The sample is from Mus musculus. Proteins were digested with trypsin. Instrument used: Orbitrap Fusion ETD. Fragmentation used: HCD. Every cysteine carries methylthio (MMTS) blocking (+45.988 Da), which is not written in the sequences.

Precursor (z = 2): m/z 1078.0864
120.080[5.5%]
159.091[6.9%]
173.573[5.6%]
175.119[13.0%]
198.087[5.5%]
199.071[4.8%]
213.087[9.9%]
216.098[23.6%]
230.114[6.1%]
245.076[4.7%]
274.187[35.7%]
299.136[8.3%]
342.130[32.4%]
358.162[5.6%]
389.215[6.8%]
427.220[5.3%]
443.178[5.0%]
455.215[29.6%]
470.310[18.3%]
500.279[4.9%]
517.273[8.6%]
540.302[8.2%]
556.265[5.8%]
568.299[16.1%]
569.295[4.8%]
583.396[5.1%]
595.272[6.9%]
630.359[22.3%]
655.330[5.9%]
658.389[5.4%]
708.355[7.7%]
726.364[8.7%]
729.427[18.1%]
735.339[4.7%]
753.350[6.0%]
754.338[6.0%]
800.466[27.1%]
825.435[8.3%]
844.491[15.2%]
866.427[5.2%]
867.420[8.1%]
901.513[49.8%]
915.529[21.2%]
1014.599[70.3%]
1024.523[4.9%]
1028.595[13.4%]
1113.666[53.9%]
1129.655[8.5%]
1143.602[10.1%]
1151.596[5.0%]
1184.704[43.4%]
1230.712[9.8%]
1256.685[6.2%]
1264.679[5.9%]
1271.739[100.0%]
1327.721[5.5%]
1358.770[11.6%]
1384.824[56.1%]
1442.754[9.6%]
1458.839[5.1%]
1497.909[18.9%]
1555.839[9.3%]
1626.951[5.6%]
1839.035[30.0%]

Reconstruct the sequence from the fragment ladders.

Converting the precursor at m/z 1078.0864 (2+) to neutral mass gives 2154.158 Da.

y ladder from the C-terminus, baseline water + proton = 19.018:
y1 175.119: +156.101 = R
y2 274.187: +99.068 = V
y3 389.215: +115.028 = D
y4 517.273: +128.058 = Q
y5 630.359: +113.086 = L/I
y6 729.427: +99.068 = V
y7 800.466: +71.039 = A
y8 901.513: +101.047 = T
y9 1014.599: +113.086 = L/I
y10 1113.666: +99.067 = V
y11 1184.704: +71.038 = A
y12 1271.739: +87.035 = S
y13 1384.824: +113.085 = L/I
y14 1497.909: +113.085 = L/I
y15 1626.951: +129.042 = E
y17 1839.035: +212.084 = a gap that fits D + P (order open)
Going from the last y ion to the whole peptide (MH+): 316.13 = residues left unassigned

Sequence with mass gaps: {316.13}{212.084}ELLSAVLTAVLQDVR. Each L may be isoleucine.

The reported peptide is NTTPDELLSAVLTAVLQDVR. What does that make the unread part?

316.13 Da is NTT, whose residues add up to 316.138.
212.084 Da is PD, whose residues add up to 212.080.
Calculated mass 2154.153 Da; observed 2154.158 Da.

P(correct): 99%
Explained peaks:
y12	1271.739
y9	1014.599
y13	1384.824
y10	1113.666
y8	901.513
y11	1184.704
y2	274.187
int. PDE	342.130
y17	1839.035
int. PDEL	455.215
y7	800.466
b2	216.098
y5	630.359
y14	1497.909
y6	729.427
int. PDELL	568.299
y1	175.119
int. PD	213.087
y4	517.273
b3-H2O	299.136
b8-NH3	867.420
y3	389.215
b7-H2O	753.350
b7-NH3	754.338
int. PDELLS	655.330
y15	1626.951
int. DEL	358.162
b2-H2O	198.087
b8-H2O	866.427
int. TPDE	443.178
b2-NH3	199.071
int. DE	245.076